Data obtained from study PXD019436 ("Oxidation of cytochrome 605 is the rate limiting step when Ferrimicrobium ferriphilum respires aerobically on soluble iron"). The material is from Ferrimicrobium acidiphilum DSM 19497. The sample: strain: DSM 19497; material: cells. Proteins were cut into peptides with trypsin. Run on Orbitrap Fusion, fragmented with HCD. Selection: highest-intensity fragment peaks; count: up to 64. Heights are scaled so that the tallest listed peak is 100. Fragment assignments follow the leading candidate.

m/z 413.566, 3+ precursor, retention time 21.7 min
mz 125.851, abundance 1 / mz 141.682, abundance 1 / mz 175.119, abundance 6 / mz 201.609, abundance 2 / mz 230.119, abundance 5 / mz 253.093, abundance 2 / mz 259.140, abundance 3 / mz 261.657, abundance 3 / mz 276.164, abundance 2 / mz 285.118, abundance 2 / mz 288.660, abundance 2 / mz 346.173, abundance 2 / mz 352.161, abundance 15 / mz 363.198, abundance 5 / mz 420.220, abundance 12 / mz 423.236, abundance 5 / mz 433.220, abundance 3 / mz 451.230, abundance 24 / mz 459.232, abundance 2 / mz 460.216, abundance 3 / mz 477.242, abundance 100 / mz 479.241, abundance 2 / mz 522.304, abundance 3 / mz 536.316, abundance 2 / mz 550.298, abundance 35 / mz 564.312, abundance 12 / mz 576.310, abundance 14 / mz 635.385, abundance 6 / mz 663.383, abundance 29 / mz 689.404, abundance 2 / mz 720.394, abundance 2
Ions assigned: 175.12: y1; 276.16: y2; 363.20: y3; 420.22: y4; 477.24: y5; 576.31: y6; 288.66: y6 2+; 352.16: b3; 451.23: b4; 550.30: b5; 663.38: b6; 259.14: y2-NH3; 346.17: y3-NH3; 201.61: y4-H2O 2+; 459.23: y5-H2O; 460.22: y5-NH3; 230.12: y5-H2O 2+; 433.22: b4-H2O; 423.24: a4; 522.30: a5; 635.39: a6; 253.09: int(DH)
Candidate: VDHVVLVGGSTR
Reliability: 0.99
Modifications: none
Formula: C53H91N17O17
Theoretical neutral mass: 1237.6779 Da
Intensity explained: 91%
Cleavages seen: 9 of 11
Protein: Chaperone protein DnaK (dnaK, A0A0D8FY77)
Protein positions: 306-317
Protein's organism: Ferrimicrobium acidiphilum
Residues the ladder does not order: V1-H3